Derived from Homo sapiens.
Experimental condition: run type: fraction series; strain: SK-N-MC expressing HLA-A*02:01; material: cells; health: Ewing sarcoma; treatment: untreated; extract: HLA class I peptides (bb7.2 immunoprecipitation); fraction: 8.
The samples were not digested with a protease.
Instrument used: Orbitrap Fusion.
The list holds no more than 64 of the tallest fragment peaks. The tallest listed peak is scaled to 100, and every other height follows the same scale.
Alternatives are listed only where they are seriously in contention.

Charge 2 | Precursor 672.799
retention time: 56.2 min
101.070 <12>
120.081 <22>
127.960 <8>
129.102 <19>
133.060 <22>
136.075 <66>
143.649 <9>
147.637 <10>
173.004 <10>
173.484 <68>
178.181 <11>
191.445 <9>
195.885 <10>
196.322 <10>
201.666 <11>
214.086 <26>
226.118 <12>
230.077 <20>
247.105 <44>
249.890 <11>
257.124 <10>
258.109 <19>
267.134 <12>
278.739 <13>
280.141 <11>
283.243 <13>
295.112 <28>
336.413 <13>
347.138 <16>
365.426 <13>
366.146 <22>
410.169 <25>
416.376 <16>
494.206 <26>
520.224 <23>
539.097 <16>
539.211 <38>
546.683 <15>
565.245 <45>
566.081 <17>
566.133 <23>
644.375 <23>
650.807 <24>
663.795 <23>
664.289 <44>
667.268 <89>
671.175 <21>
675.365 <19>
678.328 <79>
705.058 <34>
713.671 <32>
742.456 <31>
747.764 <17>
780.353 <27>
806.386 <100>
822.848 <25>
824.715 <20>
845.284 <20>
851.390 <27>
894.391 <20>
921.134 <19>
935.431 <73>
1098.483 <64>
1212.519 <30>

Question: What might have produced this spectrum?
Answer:
- FM[+15.9949]AQALQEYNN, 99%

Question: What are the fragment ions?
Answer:
- 101.070: immonium Q
- 120.081: immonium F
- 133.060: y1
- 136.075: immonium Y
- 230.077: y2-NH3
- 247.105: y2
- 258.109: internal-QE
- 295.112: b2
- 347.138: internal-M[+15.9949]AQ
- 366.146: b3
- 410.169: y3
- 494.206: b4
- 539.211: y4
- 565.245: b5
- 663.795: precursor-H2O++
- 664.289: precursor-NH3++
- 667.268: y5
- 678.328: b6
- 780.353: y6
- 806.386: b7
- 851.390: y7
- 935.431: b8
- 1098.483: b9